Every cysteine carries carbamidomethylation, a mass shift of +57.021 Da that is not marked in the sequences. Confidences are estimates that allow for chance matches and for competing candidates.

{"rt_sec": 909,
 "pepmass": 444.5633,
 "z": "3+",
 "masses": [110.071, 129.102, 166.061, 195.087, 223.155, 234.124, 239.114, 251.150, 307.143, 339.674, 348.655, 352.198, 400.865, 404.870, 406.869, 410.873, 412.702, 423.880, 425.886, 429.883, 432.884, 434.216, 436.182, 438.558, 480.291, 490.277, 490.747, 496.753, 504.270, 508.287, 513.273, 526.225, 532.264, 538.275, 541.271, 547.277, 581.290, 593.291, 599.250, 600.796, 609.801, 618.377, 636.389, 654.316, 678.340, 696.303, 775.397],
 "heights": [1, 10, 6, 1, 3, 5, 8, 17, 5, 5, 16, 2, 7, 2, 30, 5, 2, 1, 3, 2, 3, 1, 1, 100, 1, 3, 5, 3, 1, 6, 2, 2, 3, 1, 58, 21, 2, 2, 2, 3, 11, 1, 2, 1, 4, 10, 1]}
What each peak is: y_2 +CK (307.143); y_3 +E (436.182); y_4 +Y (599.250); y_5 +P (696.303); y_5^2 (348.655); y_6^2 +K (412.702); y_8^2 +GV (490.747); y_9^2 +T (541.271); y_10^2 +H (609.801); y_10^3 (406.869); b_2 +IH (251.150); b_3 +T (352.198); b_5 +GV (508.287); b_6 +K (636.389); b_9^2 +PYE (513.273); b_10^2 +C (593.291); y_1-18 (129.102); y_9-18^2 (532.264); y_10-18^2 (600.796); b_5-18 (490.277); b_6-18 (618.377); b_9-18^2 (504.270); a_2 (223.155); a_5 (480.291); parent-18^3 (438.558); HT internal (239.114); H immonium (110.071)
Best hit: IHTGVKPYECK, probability 99%
Modified residues: only the fixed ones
Mass error: -1.7 ppm
Order taken from the database: G4-V5

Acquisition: Sample details: run type: standard. Fragmented by HCD. Sample: chemically synthesised peptides.